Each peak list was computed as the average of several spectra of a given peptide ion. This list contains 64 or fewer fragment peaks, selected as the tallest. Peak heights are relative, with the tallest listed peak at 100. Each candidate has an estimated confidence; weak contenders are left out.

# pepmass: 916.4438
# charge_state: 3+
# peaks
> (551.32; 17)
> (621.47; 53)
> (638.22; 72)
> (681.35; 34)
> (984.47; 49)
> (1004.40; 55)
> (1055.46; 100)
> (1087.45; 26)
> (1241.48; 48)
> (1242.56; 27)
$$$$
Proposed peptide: PAGLNDIGM[Oxidation]VAWILEM[Oxidation]STPEFPNGR
Probability correct: 0.50
Close rivals: nothing close
Identified fragments:
b6-NH3 551.32
b12 2+ 621.47
b7 681.35
b10 984.47
y9 1004.40
b11 1055.46
b12 1241.48
b12 M+1 1242.56

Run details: Sample origin: Zea mays. Method used for fragmentation: HCD. The fragment scans are low resolution (about ±0.5 m/z).